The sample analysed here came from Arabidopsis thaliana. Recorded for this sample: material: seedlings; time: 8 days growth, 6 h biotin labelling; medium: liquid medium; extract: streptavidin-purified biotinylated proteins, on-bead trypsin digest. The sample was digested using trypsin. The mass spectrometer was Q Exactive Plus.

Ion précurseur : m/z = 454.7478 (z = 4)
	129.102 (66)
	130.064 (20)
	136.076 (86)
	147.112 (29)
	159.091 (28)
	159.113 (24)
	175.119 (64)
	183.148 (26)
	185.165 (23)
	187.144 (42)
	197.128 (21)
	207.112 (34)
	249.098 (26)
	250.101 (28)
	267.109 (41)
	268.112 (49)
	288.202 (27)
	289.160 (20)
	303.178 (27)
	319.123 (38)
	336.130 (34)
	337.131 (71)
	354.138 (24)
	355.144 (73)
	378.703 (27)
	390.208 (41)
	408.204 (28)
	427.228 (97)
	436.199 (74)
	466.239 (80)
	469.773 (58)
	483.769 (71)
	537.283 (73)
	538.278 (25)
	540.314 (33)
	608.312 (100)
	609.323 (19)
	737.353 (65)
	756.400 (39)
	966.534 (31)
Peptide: AKREEAAPLIEAAYQR
Match confidence: 99%
Elemental formula: C79H130N24O25 | Monoisotopic mass: 1814.9639 Da | Intensity explained: 44% | Bonds covered: 9 of 15 | Residues the ladder does not order: A1-A7
Peak identities:
imm. Y	136.076
y1	175.119
y2	303.178
b7^2	378.703
b8^2	427.228
y3	466.239
b9^2	483.769
y4	537.283
b10^2	540.314
y5	608.312
y6	737.353
b7	756.400
b9	966.534